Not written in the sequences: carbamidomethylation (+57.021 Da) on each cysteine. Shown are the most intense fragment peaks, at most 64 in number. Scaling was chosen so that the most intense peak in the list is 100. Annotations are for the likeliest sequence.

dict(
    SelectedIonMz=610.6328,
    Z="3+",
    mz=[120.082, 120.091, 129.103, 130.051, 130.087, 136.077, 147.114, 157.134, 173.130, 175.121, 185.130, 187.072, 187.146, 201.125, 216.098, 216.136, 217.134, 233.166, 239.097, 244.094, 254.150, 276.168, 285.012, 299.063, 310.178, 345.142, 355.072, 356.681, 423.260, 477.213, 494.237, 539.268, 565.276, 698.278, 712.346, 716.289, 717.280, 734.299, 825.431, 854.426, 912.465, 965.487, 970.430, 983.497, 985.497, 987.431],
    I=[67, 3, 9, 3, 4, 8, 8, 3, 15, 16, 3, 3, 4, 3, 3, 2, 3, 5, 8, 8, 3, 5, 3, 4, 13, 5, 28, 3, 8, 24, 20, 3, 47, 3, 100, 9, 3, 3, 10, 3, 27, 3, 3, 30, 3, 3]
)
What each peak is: 120.082 immonium F; 157.134 int IA-CO; 173.130 int SI-CO; 175.121 y1; 185.130 int IA; 187.072 int GE; 201.125 int SI; 216.098 a3; 244.094 b3; 276.168 y2; 345.142 b4; 477.213 y3-NH3; 494.237 y3; 565.276 y4; 712.346 y5; 716.289 b8-H2O; 734.299 b8; 825.431 y6; 912.465 y7; 965.487 y8-H2O; 983.497 y8
Sequence: GGETSTNSIASIFAW[Dioxidation]TR
Reliability: good
PTMs: dioxidation on W15
Elemental formula: C78H120N22O29
Monoisotopic mass: 1828.8592 Da
Intensity explained: 74%
Observed mass: 1828.877 Da
Order taken from the database: G1-E3, S5-S8

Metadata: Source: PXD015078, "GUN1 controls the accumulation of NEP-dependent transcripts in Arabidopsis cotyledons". Sample organism: Arabidopsis thaliana. Conditions of this sample: strain: Col-0; genotype: wild type; material: seedlings (cotyledons); treatment: lincomycin; time: 6 days after sowing; extract: soluble protein fraction. Proteins were proteolysed with trypsin. The peptides were measured on Q Exactive.